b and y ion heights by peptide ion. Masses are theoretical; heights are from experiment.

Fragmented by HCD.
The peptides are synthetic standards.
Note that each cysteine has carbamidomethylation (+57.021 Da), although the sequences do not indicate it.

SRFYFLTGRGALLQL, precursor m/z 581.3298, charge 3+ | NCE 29
ion 741.914: 100 [b(13)^2+] / ion 685.372: 91 [b(12)^2+] / ion 805.944: 50 [b(14)^2+]
ion 132.102: 24 [y(1)] / ion 628.830: 13 [b(11)^2+] / ion 260.160: 7 [y(2)]
ion 701.341: 6 [b(5)] / ion 244.140: 3 [b(2)] / ion 554.272: 3 [b(4)]
ion 564.801: 2 [b(9)^2+] / ion 814.425: 2 [b(6)] / ion 928.557: 1 [y(9)]

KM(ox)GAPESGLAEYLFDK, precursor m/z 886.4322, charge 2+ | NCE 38
ion 262.140: 100 [y(2)] / ion 409.208: 97 [y(3)] / ion 147.113: 57 [y(1)]
ion 685.356: 41 [y(5)] / ion 522.292: 39 [y(4)] / ion 1368.668: 29 [y(12)]
ion 404.196: 20 [b(4)] / ion 885.435: 20 [y(7)] / ion 814.398: 17 [y(6)]
ion 774.345: 16 [b(8)] / ion 1087.509: 15 [b(11)] / ion 1142.573: 15 [y(10)]
ion 276.138: 14 [b(2)] / ion 887.429: 9 [b(9)] / ion 1055.541: 9 [y(9)]
ion 444.218: 8 [b(9)^2+] / ion 479.737: 8 [b(10)^2+] / ion 684.838: 8 [y(12)^2+]
ion 958.466: 7 [b(10)] / ion 1271.615: 6 [y(11)] / ion 1496.727: 6 [y(14)]
ion 630.292: 5 [b(6)] / ion 544.258: 4 [b(11)^2+] / ion 1250.572: 4 [b(12)]
ion 387.676: 3 [b(8)^2+] / ion 998.519: 3 [y(8)] / ion 333.159: 2 [b(3)]
ion 717.324: 2 [b(7)] / ion 813.379: 2 [b(15)^2+]

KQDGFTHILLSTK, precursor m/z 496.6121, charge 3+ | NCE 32
ion 561.361: 100 [y(5)] / ion 407.696: 73 [b(7)^2+] / ion 674.445: 70 [y(6)]
ion 335.193: 55 [y(3)] / ion 147.113: 47 [y(1)] / ion 464.238: 45 [b(8)^2+]
ion 616.338: 42 [y(11)^2+] / ion 448.277: 41 [y(4)] / ion 406.255: 39 [y(7)^2+]
ion 248.160: 36 [y(2)] / ion 520.780: 35 [b(9)^2+] / ion 677.325: 34 [b(6)]
ion 814.384: 31 [b(7)] / ion 671.362: 30 [b(12)^2+] / ion 558.824: 25 [y(10)^2+]
ion 811.504: 22 [y(7)] / ion 680.367: 18 [y(12)^2+] / ion 456.779: 14 [y(8)^2+]
ion 577.322: 11 [b(10)^2+] / ion 372.188: 10 [b(3)] / ion 576.278: 10 [b(5)]
ion 912.551: 10 [y(8)] / ion 257.161: 6 [b(2)] / ion 620.838: 5 [b(11)^2+]
ion 927.468: 5 [b(8)] / ion 429.209: 4 [b(4)] / ion 530.313: 4 [y(9)^2+]
ion 1040.552: 2 [b(9)] / ion 1116.641: 2 [y(10)] / ion 1231.668: 2 [y(11)]
ion 1059.620: 1 [y(9)]